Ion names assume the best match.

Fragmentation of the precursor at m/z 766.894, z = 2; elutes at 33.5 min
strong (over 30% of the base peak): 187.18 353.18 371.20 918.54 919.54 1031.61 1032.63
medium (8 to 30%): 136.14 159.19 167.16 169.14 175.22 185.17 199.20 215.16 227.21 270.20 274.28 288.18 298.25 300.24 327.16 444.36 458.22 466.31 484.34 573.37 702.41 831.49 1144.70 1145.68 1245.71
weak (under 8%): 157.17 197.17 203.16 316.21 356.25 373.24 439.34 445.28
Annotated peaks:
- y9, 1031.61
- y8, 918.54
- y9 iso1, 1032.63
- b2, 187.18
- b4-18, 371.20
- y8 iso1, 919.54
- y1, 175.22
- y4, 444.36
- y10, 1144.70
- a2, 159.19
- y7 or b8, 831.49
- y6 or b7, 702.41
- y5, 573.37
- b3-18, 270.20
- b5-18, 484.34
- b2-18, 169.14
- y10 iso1, 1145.68
- b3, 288.18
- y11, 1245.71
- y2, 274.28
- y4 iso1, 445.28
- y1-18, 157.17
Putative peptide: GETTILSEEEGLVR
Chance of being right: 99%
Cleavages seen: 9 of 13
Species: Apis mellifera
Neutral mass: 1531.773 Da
Residues whose order the peaks leave open: G1-E2, S7-E9, G11-L12

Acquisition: Sample source (organism): Apis mellifera. The study maps the cell surface proteome (surfaceome) of honey bee hemocytes to catalogue proteins that mediate immune cell interactions. Hemocytes were shaved with trypsin to release surface peptides, which were analysed by shotgun proteomics alongside transcriptomics. Experimental condition: material: hemocytes; extract: cell-surface tryptic shaving peptides. Proteolytic enzyme: trypsin. For these measurements the instrument was Orbitrap Exploris 240 and fragmentation was done by HCD. The fragment scans are low resolution (about ±0.5 m/z).